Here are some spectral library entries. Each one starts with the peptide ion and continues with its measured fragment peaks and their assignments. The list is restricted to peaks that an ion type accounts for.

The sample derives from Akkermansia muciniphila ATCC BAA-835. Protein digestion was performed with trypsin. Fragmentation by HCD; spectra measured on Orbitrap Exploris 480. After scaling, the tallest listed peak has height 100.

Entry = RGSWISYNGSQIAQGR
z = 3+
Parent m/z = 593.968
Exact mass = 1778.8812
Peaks
(431.237,100)[y4] (544.321,68)[y5] (136.076,61)[imm Y] (687.358,54)[b6] (600.326,50)[b5] (672.379,42)[y6] (816.432,36)[y8] (487.242,36)[b4]
(669.346,33)[b6-18] (850.421,29)[b7] (930.475,24)[y9] (360.199,20)[y3] (511.246,19)[b9^2] (572.333,18)[a5] (759.413,18)[y7] (101.071,18)[imm Q]
(1236.579,16)[b11] (822.425,15)[a7] (232.141,15)[y2] (1021.487,14)[b9] (655.352,13)[y6-17] (964.462,13)[b8] (175.119,10)[y1] (1108.511,9)[b10]
(659.362,8)[a6] (1090.500,8)[b10-18] (913.453,8)[y9-17] (172.072,7)[NG internal] (343.170,6)[y3-17] (216.098,6)[SQ internal] (335.178,6)[b6-18^2] (278.113,6)[YN internal]
Estimated probability: 99%